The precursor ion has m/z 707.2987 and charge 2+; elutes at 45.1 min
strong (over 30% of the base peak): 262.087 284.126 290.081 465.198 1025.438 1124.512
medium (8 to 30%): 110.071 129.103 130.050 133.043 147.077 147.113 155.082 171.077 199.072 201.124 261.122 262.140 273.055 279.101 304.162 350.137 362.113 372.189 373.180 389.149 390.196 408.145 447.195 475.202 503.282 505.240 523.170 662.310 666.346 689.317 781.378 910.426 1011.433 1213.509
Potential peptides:
- C[+57.0215]EVDEDYIQDK, almost certain, 99%
Formula: C58H88N14O25S
Theoretical neutral mass: 1412.5766 Da
Share of listed intensity explained: 51%
Precursor neutral mass: 1412.583 Da
Termini: one end was not made by the enzyme
Residues the ladder does not order: C1-E2, D4-E5
Peaks accounted for:
mz,ion
147.113,y1
262.140,y2
390.196,y3
503.282,y4
666.346,y5
781.378,y6
1025.438,y8
1124.512,y9
290.081,b2
389.149,b3
129.103,y1-18
372.189,y3-18
447.195,y7-17^2
133.043,a1
262.087,a2
523.170,int DEDY

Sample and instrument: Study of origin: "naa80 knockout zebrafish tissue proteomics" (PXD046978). Source organism: Danio rerio. Sample conditions: material: gut; genotype: wild type. Digest: trypsin. The mass spectrometer used was Orbitrap Exploris 480, with HCD as the fragmentation method.